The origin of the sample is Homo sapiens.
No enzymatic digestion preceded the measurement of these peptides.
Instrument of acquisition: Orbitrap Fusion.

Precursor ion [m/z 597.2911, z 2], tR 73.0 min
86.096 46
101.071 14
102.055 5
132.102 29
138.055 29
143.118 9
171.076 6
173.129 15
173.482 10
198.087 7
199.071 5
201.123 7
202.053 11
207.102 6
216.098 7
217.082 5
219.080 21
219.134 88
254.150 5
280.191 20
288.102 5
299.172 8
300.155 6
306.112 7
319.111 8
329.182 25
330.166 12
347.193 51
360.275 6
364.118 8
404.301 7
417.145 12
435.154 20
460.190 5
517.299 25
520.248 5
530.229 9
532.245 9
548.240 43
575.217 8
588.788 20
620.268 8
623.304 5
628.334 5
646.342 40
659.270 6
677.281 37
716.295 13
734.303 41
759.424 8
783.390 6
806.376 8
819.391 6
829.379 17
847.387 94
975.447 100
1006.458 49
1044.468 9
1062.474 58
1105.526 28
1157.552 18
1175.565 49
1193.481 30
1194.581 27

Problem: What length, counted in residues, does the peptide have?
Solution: 11 residues.

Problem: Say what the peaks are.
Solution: 132.102: y1 +L | 219.134: y2 +S | 347.193: y3 +Q | 517.299: y5 +GI | 646.342: y6 +E | 759.424: y7 +I | 219.080: b2 +AM[Oxidation] | 306.112: b3 +S | 435.154: b4 +E | 548.240: b5 +I | 677.281: b6 +E | 734.303: b7 +G | 847.387: b8 +I | 975.447: b9 +Q | 1062.474: b10 +S | 201.123: y2-18 | 329.182: y3-18 | 330.166: y3-17 | 628.334: y6-18 | 288.102: b3-18 | 417.145: b4-18 | 530.229: b5-18 | 659.270: b6-18 | 716.295: b7-18 | 783.390: b8-64 | 829.379: b8-18 | 1044.468: b10-18 | 520.248: a5 | 819.391: a8 | 198.087: int. QS-18 | 199.071: int. SE-18 | 216.098: int. QS | 217.082: int. SE | 299.172: int. GIQ | 300.155: int. IEG | 364.118: int. M[Oxidation]SE | 86.096: imm(L/I) | 101.071: imm(Q) | 102.055: imm(E)

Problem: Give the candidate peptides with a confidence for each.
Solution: AM[Oxidation]SEIEGIQSL [0.99]

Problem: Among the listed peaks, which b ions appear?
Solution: b2, b3, b4, b5, b6, b7, b8, b9 and b10.

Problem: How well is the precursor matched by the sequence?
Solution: The error is +2.6 ppm, given a calculated m/z of 597.2896.